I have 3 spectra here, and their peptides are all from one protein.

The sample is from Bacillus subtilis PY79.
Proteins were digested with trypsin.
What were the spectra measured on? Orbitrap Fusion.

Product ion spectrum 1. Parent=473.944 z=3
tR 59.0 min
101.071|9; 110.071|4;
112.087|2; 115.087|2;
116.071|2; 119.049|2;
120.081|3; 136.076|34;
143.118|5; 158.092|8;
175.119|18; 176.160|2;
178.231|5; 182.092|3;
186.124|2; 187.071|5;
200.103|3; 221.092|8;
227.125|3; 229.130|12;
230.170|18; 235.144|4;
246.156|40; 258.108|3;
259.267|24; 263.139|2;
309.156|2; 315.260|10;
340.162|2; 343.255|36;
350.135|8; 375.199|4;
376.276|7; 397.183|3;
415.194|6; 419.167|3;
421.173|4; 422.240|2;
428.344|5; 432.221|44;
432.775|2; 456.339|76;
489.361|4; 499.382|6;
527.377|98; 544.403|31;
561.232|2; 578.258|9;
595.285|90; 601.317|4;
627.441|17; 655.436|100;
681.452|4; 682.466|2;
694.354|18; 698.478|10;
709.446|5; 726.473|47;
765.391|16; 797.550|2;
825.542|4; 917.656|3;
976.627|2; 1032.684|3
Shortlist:
  [+229.1629]-LLAQAVYGEAR: almost certain, 99%
Identified fragments:
101.071	imm(Q)
112.087	imm(R-NH3)
136.076	imm(Y)
158.092	y1-NH3
175.119	y1
187.071	internal GE
200.103	internal AQ
221.092	internal YG
229.130	y2-NH3
230.170	whole tag
235.144	internal VY-CO
246.156	y2
258.108	internal GEA
263.139	internal VY
315.260	a1
343.255	b1
350.135	internal YGE
375.199	y3
415.194	y4-NH3
421.173	internal YGEA
428.344	a2
432.221	y4
456.339	b2
499.382	a3
527.377	b3
578.258	y5-NH3
595.285	y5
627.441	a4
655.436	b4
694.354	y6
698.478	a5
709.446	b5-NH3
726.473	b5
765.391	y7
797.550	a6
825.542	b6

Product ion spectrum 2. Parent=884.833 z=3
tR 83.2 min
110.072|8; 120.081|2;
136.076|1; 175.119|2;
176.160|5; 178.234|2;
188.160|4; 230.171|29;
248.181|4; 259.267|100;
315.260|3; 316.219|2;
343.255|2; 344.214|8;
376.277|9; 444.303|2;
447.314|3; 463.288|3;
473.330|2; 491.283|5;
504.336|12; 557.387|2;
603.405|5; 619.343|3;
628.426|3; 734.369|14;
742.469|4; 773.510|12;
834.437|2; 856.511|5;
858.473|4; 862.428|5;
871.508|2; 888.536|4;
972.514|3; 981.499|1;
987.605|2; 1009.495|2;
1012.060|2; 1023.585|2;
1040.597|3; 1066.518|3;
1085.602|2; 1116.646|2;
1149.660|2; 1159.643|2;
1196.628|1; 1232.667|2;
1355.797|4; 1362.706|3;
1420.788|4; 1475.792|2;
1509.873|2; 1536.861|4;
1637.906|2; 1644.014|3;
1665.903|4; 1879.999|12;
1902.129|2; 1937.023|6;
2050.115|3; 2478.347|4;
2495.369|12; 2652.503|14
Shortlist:
  [+229.1629]-NFQDQFGLK[+229.1629]EVDGLVGAK[+229.1629]: almost certain, 99%
Identified fragments:
120.081	imm(F)
230.171	whole tag
316.219	a1
344.214	b1
376.277	y1
447.314	y2
463.288	a2
491.283	b2
504.336	y3
603.405	y4
619.343	b3
734.369	b4
773.510	y6
834.437	a5
862.428	b5
871.508	y7-NH3
888.536	y7
981.499	a6
987.605	y8
1009.495	b6
1066.518	b7
1116.646	y9
1536.861	b9
1637.906	a10
1644.014	y12
1665.903	b10
1879.999	b12
1902.129	y14-NH3
1937.023	b13
2050.115	b14
2652.503	p
Likely interfering peptide: [+229.1629]-ITLANNPSHLEFINPIVEGSTR (3+, m/z 884.48): y1 175.119, b2 444.303, b3 557.387, b4 628.426, b5 742.469, b6 856.511, y8 858.473, y9 972.514, b8 1040.597, y10 1085.602, y11 1232.667

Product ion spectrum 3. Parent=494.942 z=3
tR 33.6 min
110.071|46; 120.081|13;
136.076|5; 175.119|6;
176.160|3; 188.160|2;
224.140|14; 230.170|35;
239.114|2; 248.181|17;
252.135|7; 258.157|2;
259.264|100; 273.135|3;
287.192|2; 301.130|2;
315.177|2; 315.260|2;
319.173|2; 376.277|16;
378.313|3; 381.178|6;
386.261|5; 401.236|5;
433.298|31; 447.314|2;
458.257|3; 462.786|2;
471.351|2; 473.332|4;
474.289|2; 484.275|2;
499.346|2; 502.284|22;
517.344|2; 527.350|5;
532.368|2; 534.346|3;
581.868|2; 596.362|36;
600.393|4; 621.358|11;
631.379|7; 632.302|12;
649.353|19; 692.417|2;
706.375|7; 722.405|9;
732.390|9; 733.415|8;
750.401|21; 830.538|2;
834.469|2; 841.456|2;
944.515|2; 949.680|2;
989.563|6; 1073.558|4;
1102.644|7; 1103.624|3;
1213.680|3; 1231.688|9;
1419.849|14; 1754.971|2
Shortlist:
  [+229.1629]-GNTFTHYGK[+229.1629]: almost certain, 99%
Identified fragments:
110.071	imm(H)
120.081	imm(F)
136.076	imm(Y)
230.170	whole tag
239.114	internal TH
273.135	internal HY-CO
287.192	b1
301.130	internal HY
376.277	y1
401.236	b2
433.298	y2
474.289	a3
484.275	b3-H2O
502.284	b3
596.362	y3
621.358	a4
649.353	b4
722.405	a5
732.390	b5-H2O
733.415	y4
750.401	b5
834.469	y5

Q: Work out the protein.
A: Spore cortex-lytic enzyme (sleB, P50739).

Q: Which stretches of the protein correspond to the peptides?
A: NFQDQFGLKEVDGLVGAK (75-92), GNTFTHYGK (115-123), LLAQAVYGEAR (195-205).

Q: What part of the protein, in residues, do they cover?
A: 12% coverage, from 38 of 305 residues.